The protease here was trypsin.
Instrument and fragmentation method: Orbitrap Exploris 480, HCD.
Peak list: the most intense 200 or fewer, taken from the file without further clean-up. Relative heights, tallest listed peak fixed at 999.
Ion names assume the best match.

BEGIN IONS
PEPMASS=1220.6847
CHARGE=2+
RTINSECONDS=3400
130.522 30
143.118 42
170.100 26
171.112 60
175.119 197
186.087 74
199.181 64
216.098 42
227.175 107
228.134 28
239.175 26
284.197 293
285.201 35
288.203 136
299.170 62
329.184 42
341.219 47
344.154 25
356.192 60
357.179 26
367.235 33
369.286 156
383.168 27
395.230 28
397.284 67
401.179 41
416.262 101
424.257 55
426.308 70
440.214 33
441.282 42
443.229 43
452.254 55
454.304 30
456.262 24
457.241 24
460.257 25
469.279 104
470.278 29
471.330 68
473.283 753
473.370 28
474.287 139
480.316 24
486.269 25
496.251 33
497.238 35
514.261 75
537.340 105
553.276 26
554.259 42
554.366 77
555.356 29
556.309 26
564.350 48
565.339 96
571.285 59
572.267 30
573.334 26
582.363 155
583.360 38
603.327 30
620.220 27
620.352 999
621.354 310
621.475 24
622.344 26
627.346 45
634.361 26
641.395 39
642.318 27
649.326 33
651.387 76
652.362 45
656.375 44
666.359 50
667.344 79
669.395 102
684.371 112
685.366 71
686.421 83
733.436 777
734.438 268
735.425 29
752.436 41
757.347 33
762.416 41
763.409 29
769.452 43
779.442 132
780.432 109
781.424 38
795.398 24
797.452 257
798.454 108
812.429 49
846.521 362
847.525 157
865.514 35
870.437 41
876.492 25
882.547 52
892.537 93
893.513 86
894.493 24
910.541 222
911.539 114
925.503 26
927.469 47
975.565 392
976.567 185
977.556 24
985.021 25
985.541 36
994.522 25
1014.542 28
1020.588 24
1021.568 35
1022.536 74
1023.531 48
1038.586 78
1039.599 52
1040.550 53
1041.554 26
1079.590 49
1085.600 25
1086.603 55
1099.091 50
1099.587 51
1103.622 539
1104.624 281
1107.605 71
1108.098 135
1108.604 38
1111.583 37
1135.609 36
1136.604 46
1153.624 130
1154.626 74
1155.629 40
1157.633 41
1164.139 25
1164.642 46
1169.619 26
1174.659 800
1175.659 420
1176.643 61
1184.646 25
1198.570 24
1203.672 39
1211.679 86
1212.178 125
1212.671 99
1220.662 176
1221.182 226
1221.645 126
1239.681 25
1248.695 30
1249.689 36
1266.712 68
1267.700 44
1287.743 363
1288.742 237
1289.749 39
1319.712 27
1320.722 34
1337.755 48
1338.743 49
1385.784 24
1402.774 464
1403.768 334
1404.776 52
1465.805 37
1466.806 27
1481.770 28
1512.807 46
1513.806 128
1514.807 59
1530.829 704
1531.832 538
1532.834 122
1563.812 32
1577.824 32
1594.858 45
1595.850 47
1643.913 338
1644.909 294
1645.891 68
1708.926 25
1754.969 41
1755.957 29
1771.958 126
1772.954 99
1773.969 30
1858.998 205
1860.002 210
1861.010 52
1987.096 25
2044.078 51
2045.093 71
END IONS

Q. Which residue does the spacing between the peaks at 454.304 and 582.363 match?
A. Gap 128.059: glutamine (Q), residue mass 128.059.

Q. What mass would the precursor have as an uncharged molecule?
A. Neutral mass = 2 × (m/z − 1.00728) = 2439.355 Da.

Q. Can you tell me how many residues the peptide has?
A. Residues: 22.

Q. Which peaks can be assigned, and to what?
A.
| m/z | ion |
|---|---|
| 620.35 | y(5) |
| 1174.66 | y(10) |
| 733.44 | y(6) |
| 473.28 | y(4) |
| 1530.83 | y(13) |
| 1103.62 | y(9) |
| 1531.83 | y(13)+i |
| 1402.77 | y(12) |
| 1175.66 | y(10)+i |
| 975.57 | y(8) |
| 1287.74 | y(11) |
| 846.52 | y(7) |
| 1643.91 | y(14) |
| 1403.77 | y(12)+i |
| 621.35 | y(5)+i |
| 1644.91 | y(14)+i |
| 284.20 | b(3) |
| 1104.62 | y(9)+i |
| 734.44 | y(6)+i |
| 797.45 | b(8) |
| 1288.74 | y(11)+i |
| 910.54 | b(9) |
| 1860.00 | y(16)+i |
| 1859.00 | y(16) |
| 175.12 | y(1) |
| 976.57 | y(8)+i |
| 847.53 | y(7)+i |
| 369.29 | a(4) |
| 582.36 | b(6) |
| 474.29 | y(4)+i |
| 288.20 | y(2) |
| 1108.10 | y(20)^2+i |
| 779.44 | b(8)-H2O |
| 1153.62 | b(11) |
| 1513.81 | y(13)-NH3 |
| 1771.96 | y(15) |
| 1212.18 | parent-H2O^2+i |
| 1532.83 | y(13)+2i |
| 911.54 | b(9)+i |
| 780.43 | b(8)-NH3 |
| 798.45 | b(8)+i |
| 227.18 | b(2) |
| 669.40 | b(7) |
| 416.26 | y(3) |
| 1772.95 | y(15)+i |
| 1212.67 | parent-H2O^2+2i |
| 565.34 | b(6)-NH3 |
| 893.51 | b(9)-NH3 |
| 1211.68 | parent-H2O^2 |
| 1038.59 | b(10) |
| 554.37 | a(6) |
| 651.39 | b(7)-H2O |
| 1154.63 | b(11)+i |
| 1022.54 | y(18)^2 |
| 186.09 | internal GQ |
| 2045.09 | y(18)+i |
| 1107.61 | y(20)^2 |
| 426.31 | a(5) |
| 1266.71 | b(12) |
| 397.28 | b(4) |
| 199.18 | a(2) |
| 299.17 | internal LGQ |
| 356.19 | internal GLGQ |
| 171.11 | internal LG |
| 1514.81 | y(13)-NH3+i |
| 1086.60 | y(9)-NH3 |
| 882.55 | a(9) |
| 1404.78 | y(12)+2i |
| 1861.01 | y(16)+2i |
| 1099.59 | y(20)-NH3^2+i |
| 2044.08 | y(18) |
| 1099.09 | y(20)-NH3^2 |
| 1337.76 | b(13) |
| 564.35 | b(6)-H2O |
| 341.22 | internal LGLG |
| 1595.85 | b(15)+i |
| 1164.64 | y(21)^2+i |
| 1136.60 | b(11)-NH3 |
| 1512.81 | y(13)-H2O |
| 1594.86 | b(15) |
| 652.36 | b(7)-NH3 |
| 216.10 | internal QS |
| 329.18 | internal SQI |
| 143.12 | internal LG-CO |
| 401.18 | internal GQSQ |
| 1157.63 | y(10)-NH3 |
| 1155.63 | b(11)+2i |
| 641.40 | a(7) |
| 1289.75 | y(11)+2i |
| 1108.60 | y(20)^2+2i |
| 1465.81 | b(14) |
| 1135.61 | b(11)-H2O |
| 1249.69 | b(12)-NH3 |
| 1021.57 | b(10)-NH3 |
| 285.20 | b(3)+i |
| 1320.72 | b(13)-NH3 |
| 1577.82 | b(15)-NH3 |
| 454.30 | b(5) |
| 1248.70 | b(12)-H2O |
| 603.33 | y(5)-NH3 |
| 1773.97 | y(15)+2i |
| 228.13 | internal GLG |
| 1466.81 | b(14)+i |
| 357.18 | internal IQD |
| 985.02 | y(17)-H2O^2 |
| 1164.14 | y(21)^2 |
| 1085.60 | y(9)-H2O |
| 344.15 | internal QSQ |
| 456.26 | y(4)-NH3 |
| 457.24 | internal QSQI |
| 1020.59 | b(10)-H2O |

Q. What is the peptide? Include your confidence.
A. LLGLGQSQIQDLAQEIIFGQLR
ID confidence: very strong
Other candidates: none close

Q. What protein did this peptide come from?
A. Band 7 protein (Celly_1033, F0REQ7, Cellulophaga lytica), residues 122 to 143.